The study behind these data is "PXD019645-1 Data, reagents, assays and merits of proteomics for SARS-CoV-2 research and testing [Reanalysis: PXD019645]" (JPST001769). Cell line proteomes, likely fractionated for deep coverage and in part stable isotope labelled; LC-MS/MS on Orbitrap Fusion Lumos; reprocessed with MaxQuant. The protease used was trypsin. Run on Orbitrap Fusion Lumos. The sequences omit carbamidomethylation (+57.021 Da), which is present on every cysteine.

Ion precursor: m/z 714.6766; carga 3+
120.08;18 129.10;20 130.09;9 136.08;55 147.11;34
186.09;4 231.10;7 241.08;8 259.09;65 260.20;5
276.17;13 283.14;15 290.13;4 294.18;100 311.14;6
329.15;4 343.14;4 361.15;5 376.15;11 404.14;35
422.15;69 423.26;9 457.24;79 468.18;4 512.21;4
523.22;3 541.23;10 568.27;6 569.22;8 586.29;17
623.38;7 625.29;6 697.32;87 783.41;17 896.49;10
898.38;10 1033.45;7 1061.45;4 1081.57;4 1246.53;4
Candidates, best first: {"MWGHLSEGYGQLCSIYLK": "confident, 99%"}
PTMs: only the fixed ones | Precursor mass error: +0.3 ppm | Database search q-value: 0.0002 | Observed mass: 2141.008 Da | Residues whose order the peaks leave open: M1-H4, S6-G8, G10-Q11, S14-I15
Annotation:
120.08;18 [?] 129.10;20 [y1-H2O] 130.09;9 [y1-NH3] 136.08;55 [Y immonium] 147.11;34 [y1]
186.09;4 [?] 231.10;7 [?] 241.08;8 [?] 259.09;65 [?] 260.20;5 [y2]
276.17;13 [?] 283.14;15 [?] 290.13;4 [a2] 294.18;100 [?] 311.14;6 [?]
329.15;4 [?] 343.14;4 [int(LCS-H2O)] 361.15;5 [int(LCS)] 376.15;11 [?] 404.14;35 [?]
422.15;69 [?] 423.26;9 [y3] 457.24;79 [?] 468.18;4 [?] 512.21;4 [b4]
523.22;3 [?] 541.23;10 [?] 568.27;6 [?] 569.22;8 [?] 586.29;17 [?]
623.38;7 [y5] 625.29;6 [b5] 697.32;87 [?] 783.41;17 [y6] 896.49;10 [y7]
898.38;10 [b8] 1033.45;7 [a9] 1061.45;4 [b9] 1081.57;4 [y9] 1246.53;4 [b11]